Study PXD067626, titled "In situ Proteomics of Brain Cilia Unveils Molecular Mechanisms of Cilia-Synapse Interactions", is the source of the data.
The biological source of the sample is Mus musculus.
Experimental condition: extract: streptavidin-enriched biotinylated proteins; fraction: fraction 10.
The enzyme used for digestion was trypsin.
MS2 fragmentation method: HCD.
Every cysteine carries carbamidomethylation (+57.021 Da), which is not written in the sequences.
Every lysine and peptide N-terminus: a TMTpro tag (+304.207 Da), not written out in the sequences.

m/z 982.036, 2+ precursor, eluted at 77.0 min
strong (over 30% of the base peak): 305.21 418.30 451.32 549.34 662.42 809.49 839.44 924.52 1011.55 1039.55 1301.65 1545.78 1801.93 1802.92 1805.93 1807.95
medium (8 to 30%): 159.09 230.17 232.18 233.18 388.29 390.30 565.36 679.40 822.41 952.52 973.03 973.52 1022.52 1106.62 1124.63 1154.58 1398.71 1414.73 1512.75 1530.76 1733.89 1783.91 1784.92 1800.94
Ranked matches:
  LMLFDSICNNK (very strong, 99%)
Formula: C74[13C]14H145N17[15N]4O24S2 | Organism: Mus musculus
Peak labels: [(305.21, "intact tag"), (390.30, "a1"), (418.30, "b1"), (451.32, "y1"), (549.34, "b2"), (565.36, "y2"), (662.42, "b3"), (679.40, "y3"), (809.49, "b4"), (822.41, "y4-NH3"), (839.44, "y4"), (924.52, "b5"), (952.52, "y5"), (973.03, "p-H2O^2"), (973.52, "p-NH3^2"), (1011.55, "b6"), (1022.52, "y6-NH3"), (1039.55, "y6"), (1106.62, "b7-H2O"), (1124.63, "b7"), (1154.58, "y7"), (1301.65, "y8"), (1398.71, "b9"), (1414.73, "y9"), (1512.75, "b10"), (1545.78, "y10")]